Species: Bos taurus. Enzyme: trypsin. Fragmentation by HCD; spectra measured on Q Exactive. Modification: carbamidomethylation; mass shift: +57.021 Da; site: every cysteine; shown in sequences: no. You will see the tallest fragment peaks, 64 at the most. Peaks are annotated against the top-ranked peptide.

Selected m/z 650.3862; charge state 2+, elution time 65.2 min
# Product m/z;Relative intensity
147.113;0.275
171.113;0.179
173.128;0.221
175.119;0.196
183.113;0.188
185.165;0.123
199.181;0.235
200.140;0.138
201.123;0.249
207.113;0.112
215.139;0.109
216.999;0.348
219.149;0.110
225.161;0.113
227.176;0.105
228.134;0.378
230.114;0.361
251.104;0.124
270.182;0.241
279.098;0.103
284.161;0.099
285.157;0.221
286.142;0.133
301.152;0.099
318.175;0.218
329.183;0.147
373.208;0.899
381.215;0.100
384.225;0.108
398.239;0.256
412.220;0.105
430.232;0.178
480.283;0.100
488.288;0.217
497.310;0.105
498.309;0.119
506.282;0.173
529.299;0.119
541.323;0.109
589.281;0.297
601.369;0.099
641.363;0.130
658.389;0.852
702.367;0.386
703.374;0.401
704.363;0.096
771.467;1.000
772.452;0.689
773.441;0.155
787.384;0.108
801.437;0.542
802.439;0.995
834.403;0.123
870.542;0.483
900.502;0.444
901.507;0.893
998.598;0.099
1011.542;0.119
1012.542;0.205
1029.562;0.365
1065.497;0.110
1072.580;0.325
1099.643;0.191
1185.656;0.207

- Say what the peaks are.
  147.11: y1 +K; 318.18: y3 +NG; 488.29: y5 +GI; 601.37: y6 +L; 658.39: y7 +G; 771.47: y8 +L; 870.54: y9 +V; 998.60: y10 +Q; 1099.64: y11 +T; 201.12: b2 +VT; 430.23: b4 +TQ; 529.30: b5 +V; 301.15: y3-NH3; 641.36: y7-NH3; 541.32: y11-H2O++; 183.11: b2-H2O; 284.16: b3-H2O; 412.22: b4-H2O; 173.13: a2; 228.13: internal GLG; 285.16: internal GIN; 329.18: internal TQV

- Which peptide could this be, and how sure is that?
  VTTQVLGLGINGK (confidence 0.99)
Probably co-isolated: LGVQVVITDPEK [z=2] - 171.11: b2; 270.18: b3; 373.21: y3; 398.24: b4; 497.31: b5; 589.28: y5; 702.37: y6; 801.44: y7; 900.50: y8